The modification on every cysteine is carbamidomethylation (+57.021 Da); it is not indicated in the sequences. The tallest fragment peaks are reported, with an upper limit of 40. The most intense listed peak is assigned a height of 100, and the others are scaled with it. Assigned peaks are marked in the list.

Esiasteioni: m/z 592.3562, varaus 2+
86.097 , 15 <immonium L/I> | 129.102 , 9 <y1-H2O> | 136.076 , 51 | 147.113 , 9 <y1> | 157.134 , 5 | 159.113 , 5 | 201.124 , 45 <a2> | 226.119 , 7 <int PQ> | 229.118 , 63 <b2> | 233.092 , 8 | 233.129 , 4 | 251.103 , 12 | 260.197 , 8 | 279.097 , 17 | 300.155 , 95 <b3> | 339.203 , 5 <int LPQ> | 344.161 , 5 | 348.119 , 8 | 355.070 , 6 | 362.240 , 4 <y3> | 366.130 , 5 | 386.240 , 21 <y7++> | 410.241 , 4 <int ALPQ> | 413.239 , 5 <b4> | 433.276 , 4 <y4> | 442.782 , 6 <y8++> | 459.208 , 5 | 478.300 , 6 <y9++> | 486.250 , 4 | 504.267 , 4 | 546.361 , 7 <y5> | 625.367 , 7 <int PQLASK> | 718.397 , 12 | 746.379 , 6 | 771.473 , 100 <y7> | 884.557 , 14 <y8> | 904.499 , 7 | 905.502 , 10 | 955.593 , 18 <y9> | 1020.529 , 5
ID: DLALPQLASKK 99%
Mods: none; Chemical formula: C53H94N14O16; Calculated mass: 1182.6972 Da; Matched intensity: 70%; Organism: Synechocystis sp.; Observed mass: 1182.698 Da

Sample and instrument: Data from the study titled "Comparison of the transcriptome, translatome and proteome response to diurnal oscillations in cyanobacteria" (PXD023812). Taxon: Synechocystis sp. PCC 6803 substr. GT-I. Sample details: strain: PCC 6803 substrain GT-I; material: cells; medium: BG-11; setting: turbidostat photobioreactor, artificial day-night light regime, 7% CO2. The digesting enzyme was trypsin. Acquisition details: instrument Q Exactive HF, fragmentation HCD.